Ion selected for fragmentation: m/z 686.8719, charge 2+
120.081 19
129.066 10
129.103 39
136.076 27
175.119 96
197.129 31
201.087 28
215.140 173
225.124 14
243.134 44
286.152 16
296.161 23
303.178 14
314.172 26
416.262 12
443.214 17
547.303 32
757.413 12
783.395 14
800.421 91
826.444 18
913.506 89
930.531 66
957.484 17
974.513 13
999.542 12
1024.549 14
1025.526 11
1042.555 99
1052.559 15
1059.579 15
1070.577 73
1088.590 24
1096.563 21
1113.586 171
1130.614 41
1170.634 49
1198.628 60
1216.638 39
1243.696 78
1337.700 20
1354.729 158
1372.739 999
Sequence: EIAEINRMIQR, probability 85% or EIAELNRMIQR, probability 15%
Mass alone cannot separate the I and L versions.
Mods: none
Elemental formula: C57H101N19O18S
Calculated mass: 1371.7293 Da
Error: -0.0 ppm
Cleavages seen: 8 of 10
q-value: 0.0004
Residues the ladder does not order: I5-R7
Peak labels, taking the likeliest candidate:
120.081 19 ?
129.066 10 ?
129.103 39 ?
136.076 27 ?
175.119 96 y1
197.129 31 ?
201.087 28 internal AE
215.140 173 a2
225.124 14 b2-18
243.134 44 b2
286.152 16 y2-17
296.161 23 b3-18
303.178 14 y2
314.172 26 b3
416.262 12 y3
443.214 17 b4
547.303 32 y4
757.413 12 ?
783.395 14 ?
800.421 91 y6-17
826.444 18 b7
913.506 89 y7-17
930.531 66 y7
957.484 17 b8
974.513 13 ?
999.542 12 ?
1024.549 14 ?
1025.526 11 ?
1042.555 99 y8-17
1052.559 15 b9-18
1059.579 15 y8
1070.577 73 b9
1088.590 24 ?
1096.563 21 ?
1113.586 171 y9-17
1130.614 41 y9
1170.634 49 a10
1198.628 60 b10
1216.638 39 ?
1243.696 78 y10
1337.700 20 ?
1354.729 158 ?
1372.739 999 p

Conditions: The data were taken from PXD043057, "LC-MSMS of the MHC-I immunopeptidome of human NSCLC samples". The material is from Homo sapiens. Sample details: material: lung tumor tissue; clinical group: non-small cell lung carcinoma; extract: MHC class I immunoprecipitation (W6/32), eluted peptides. Undigested sample; no protease applied. These spectra were measured on orbitrap.